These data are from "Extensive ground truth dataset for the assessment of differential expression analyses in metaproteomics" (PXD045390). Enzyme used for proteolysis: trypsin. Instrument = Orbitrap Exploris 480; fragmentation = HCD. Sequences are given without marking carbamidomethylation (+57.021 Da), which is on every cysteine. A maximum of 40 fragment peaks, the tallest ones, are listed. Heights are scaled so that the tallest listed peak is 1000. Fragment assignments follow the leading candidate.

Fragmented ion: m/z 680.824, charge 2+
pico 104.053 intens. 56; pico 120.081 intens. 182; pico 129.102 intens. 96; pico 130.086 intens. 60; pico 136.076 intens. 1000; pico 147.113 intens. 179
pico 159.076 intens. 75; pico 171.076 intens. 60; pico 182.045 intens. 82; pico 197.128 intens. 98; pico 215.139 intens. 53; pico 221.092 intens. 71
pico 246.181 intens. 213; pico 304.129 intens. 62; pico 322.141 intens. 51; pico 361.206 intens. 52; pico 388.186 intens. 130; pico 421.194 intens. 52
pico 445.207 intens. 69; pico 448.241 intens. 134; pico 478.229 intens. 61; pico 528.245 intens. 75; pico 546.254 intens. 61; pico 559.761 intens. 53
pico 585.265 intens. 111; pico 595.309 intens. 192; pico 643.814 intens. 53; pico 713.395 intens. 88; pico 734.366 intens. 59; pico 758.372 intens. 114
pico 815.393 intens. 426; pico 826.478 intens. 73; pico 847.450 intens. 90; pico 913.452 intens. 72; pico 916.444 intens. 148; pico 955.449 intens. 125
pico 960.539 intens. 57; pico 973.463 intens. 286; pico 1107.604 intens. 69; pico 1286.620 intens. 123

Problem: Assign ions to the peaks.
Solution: imm. F at 120.081, y1-18 at 129.102, y1-17 at 130.086, imm. Y at 136.076, y1 at 147.113, int GT at 159.076, a2 at 197.128, int YG at 221.092, y2 at 246.181, int YGT-18 at 304.129, int YGT at 322.141, y3 at 361.206, b3 at 388.186, b4 at 445.207, y4 at 448.241, y9-18^2+ at 478.229, b5-18 at 528.245, b5 at 546.254, y10-18^2+ at 559.761, b6-18 at 585.265, y5 at 595.309, y6 at 758.372, y7 at 815.393, y8 at 916.444, y9-18 at 955.449, y9 at 973.463

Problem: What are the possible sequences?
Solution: {"[Gln->pyro-Glu]-QLYGTGYFSDVK": 0.99}
Another precursor seems to contribute: DM[Oxidation]GGTPDLMFIIDTNKEK/3 at m/z 680.99, with y6 at 734.366, y7 at 847.450, y8 at 960.539, y9 at 1107.604